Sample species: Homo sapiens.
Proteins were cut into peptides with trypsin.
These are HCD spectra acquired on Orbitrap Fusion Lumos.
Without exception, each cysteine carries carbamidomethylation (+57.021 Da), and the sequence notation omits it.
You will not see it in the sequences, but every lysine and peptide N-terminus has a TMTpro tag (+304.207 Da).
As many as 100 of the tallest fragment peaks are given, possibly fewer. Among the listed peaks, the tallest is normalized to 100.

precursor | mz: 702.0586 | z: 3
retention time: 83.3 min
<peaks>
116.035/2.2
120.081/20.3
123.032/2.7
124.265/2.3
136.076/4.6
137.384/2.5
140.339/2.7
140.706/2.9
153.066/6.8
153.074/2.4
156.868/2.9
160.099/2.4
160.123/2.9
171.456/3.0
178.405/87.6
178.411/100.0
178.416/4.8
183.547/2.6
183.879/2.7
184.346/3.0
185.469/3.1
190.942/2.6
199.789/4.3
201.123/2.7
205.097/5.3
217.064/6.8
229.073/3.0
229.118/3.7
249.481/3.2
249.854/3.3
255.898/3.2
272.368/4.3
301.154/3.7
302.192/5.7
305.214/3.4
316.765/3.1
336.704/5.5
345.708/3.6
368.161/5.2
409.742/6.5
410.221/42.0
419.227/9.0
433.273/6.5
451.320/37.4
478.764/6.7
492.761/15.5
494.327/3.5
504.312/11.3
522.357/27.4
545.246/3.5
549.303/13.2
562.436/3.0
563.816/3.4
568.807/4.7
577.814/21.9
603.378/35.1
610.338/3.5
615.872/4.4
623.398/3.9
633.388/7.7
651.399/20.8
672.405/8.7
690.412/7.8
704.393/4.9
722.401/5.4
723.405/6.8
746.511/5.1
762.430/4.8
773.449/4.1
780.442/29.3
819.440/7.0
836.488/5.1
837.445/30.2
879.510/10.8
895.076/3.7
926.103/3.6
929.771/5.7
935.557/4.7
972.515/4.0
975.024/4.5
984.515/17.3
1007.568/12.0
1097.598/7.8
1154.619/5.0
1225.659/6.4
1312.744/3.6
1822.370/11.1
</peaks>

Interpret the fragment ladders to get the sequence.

Neutral precursor mass: 2103.154 Da, from m/z 702.0586 at charge 3+.

Start at 19.018 (water plus a proton) and follow the y series from the C-terminus:
y1 451.320: +432.302 = K(+304.21)
y2 522.357: +71.037 = A
y3 651.399: +129.042 = E
y4 780.442: +129.043 = E
y5 879.510: +99.068 = V
y ion 1007.568: +128.058 = possibly Q, or A + G
The gap from the last y ion to the whole peptide (MH+) is 1096.59, which corresponds to a stretch that the mass alone does not identify

Stepping through the b ions from the N-terminus, beginning from a proton (1.007):
b1 433.273: +432.266 = Q with the terminal +304.21
b2 504.312: +71.039 = A
b3 603.378: +99.066 = V
b4 690.412: +87.034 = S
b5 837.445: +147.033 = M(+15.99)
b6 984.515: +147.070 = F
b7 1097.598: +113.083 = L/I
b8 1154.619: +57.021 = G
b9 1225.659: +71.040 = A

This spectrum was matched to QAVSM[Oxidation]FLGAVEEAK, which has a computed mass of 2103.153 Da. Telling L from I takes more than these masses.

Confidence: 99%
Peak annotations: y1 at 451.320; b3 at 603.378; b5 at 837.445; y4 at 780.442; y2 at 522.357; y3 at 651.399; immonium F at 120.081; b6 at 984.515; y7 at 1007.568; b2 at 504.312; y5 at 879.510; b4-H2O at 672.405; b7 at 1097.598; b4 at 690.412; y3-H2O at 633.388; b5-H2O at 819.440; b1 at 433.273; b9 at 1225.659; b8 at 1154.619; y4-H2O at 762.430; b5-CH4SO at 773.449; intact tag at 305.214